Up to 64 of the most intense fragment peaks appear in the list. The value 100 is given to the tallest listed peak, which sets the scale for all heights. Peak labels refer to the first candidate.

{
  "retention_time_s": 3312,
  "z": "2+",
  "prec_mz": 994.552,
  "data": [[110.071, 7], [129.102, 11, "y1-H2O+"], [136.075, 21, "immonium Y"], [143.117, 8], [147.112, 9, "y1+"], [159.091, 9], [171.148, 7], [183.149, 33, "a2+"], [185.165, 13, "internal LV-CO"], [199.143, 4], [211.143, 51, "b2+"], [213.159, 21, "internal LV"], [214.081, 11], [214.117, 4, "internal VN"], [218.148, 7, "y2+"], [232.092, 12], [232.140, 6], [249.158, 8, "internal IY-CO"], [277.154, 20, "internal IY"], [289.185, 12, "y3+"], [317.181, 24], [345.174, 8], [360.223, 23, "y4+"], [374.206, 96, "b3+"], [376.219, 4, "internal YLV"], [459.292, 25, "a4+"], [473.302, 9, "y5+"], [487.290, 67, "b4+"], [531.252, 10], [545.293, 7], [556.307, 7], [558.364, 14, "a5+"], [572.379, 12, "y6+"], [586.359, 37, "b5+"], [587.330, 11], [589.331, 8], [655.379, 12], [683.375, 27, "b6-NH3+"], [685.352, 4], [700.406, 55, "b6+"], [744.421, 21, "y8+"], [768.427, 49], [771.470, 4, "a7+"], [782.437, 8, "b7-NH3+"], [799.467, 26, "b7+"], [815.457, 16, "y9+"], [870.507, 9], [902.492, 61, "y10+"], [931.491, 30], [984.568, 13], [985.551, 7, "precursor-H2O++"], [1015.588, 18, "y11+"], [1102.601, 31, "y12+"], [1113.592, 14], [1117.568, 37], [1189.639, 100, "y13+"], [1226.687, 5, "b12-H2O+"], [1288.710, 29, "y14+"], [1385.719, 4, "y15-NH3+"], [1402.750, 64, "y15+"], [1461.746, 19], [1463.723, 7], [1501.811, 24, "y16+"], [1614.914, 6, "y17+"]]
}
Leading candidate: PIYLVNVSSISAGDVIAAAK
Assignment confidence: 0.99
Mods: none; Theoretical neutral mass: 1987.0990 Da; Share of listed intensity explained: 75%; Backbone bonds with an ion: 17 of 19; Protein: Dihydropyrimidinase-related protein 5 (DPYSL5, Q9BPU6); Protein's organism: Homo sapiens

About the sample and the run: In terms of species, the sample is from Homo sapiens. Fragmented by HCD.